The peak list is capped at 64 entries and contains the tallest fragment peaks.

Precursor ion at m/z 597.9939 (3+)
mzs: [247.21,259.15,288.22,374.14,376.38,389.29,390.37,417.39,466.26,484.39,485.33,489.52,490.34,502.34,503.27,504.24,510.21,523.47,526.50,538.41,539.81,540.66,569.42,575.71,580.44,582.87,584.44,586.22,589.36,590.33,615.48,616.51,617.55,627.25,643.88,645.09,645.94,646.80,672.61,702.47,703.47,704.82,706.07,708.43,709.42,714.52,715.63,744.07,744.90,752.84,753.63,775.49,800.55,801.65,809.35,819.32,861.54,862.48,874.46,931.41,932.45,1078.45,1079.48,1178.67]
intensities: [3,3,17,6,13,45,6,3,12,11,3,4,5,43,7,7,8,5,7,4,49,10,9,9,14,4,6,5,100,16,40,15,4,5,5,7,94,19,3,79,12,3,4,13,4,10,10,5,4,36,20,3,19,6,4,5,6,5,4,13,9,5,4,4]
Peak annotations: {"288.22": "y2 +LR", "389.29": "y3 +T", "502.34": "y4 +L", "615.48": "y5 +L", "714.52": "y6 +V", "861.54": "y7 +F", "931.41": "b6", "466.26": "b6++", "1078.45": "b7 +F", "539.81": "b7++", "589.36": "b8++ +V", "645.94": "b9++ +L", "702.47": "b10++ +L", "752.84": "b11++ +T", "809.35": "b12++ +L", "484.39": "y4-H2O", "580.44": "b8-H2O++", "800.55": "b12-H2O++", "390.37": "y3 isotope", "503.27": "y4 isotope", "616.51": "y5 isotope", "932.45": "b6 isotope"}
Best hit: [+229.1629]-NAEEEEFVLLTLR (prob. 0.99)
Modified residues: a TMT 6/10/11-plex tag on the N-terminus | Monoisotopic mass: 1790.9617 Da | Mass error: -1.0 ppm | Intensity explained: 69% | Cleavages seen: 7 of 12 | Organism: Homo sapiens | Neutral mass: 1790.960 Da | Residues the ladder does not order: N1-E6

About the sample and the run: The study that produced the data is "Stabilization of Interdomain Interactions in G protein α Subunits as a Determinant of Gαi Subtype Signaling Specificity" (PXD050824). Sample origin: Homo sapiens. The proteins had been digested by trypsin. Measured on Orbitrap Fusion (CID). Fragment tolerance: 0.5 m/z.